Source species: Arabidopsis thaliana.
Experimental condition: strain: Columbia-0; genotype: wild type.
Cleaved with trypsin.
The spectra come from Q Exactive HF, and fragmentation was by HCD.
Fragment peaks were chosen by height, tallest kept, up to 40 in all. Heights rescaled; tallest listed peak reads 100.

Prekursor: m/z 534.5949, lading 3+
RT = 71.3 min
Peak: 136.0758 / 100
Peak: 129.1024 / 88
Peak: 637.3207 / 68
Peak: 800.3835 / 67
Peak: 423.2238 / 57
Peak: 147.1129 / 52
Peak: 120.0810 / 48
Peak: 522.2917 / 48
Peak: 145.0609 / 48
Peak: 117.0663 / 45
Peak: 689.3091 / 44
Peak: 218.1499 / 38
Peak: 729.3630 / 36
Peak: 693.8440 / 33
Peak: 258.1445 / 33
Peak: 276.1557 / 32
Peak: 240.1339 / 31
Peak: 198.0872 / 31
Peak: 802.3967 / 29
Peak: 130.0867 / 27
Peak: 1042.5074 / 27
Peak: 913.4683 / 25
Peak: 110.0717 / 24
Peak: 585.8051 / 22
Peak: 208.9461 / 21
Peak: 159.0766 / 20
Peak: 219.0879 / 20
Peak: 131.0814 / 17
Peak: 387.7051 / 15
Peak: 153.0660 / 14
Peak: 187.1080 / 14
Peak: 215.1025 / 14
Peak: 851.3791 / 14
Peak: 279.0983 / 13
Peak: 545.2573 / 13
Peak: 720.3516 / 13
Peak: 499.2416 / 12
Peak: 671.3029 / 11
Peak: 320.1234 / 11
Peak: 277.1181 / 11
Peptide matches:
1. GSASEKEIYDVFEK 99%
Modified residues: none | Theoretical neutral mass: 1600.7621 Da | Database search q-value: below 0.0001 | Neutral mass: 1600.763 Da | Order taken from the database: G1-S2, S4-E5
Ion assignments: 147.1129 -> y1, 276.1557 -> y2, 423.2238 -> y3, 522.2917 -> y4, 637.3207 -> y5, 800.3835 -> y6, 913.4683 -> y7, 1042.5074 -> y8, 585.8051 -> y9^2, 693.8440 -> y11^2, 729.3630 -> y12^2, 145.0609 -> b2, 689.3091 -> b7, 802.3967 -> b8, 129.1024 -> y1-H2O, 130.0867 -> y1-NH3, 258.1445 -> y2-H2O, 720.3516 -> y12-H2O^2, 198.0872 -> b3-H2O, 671.3029 -> b7-H2O, 117.0663 -> a2, 131.0814 -> int. SA-CO, 159.0766 -> int. SA, 187.1080 -> int. DV-CO, 215.1025 -> int. DV, 277.1181 -> int. FE, 279.0983 -> int. YD, 120.0810 -> F immonium, 136.0758 -> Y immonium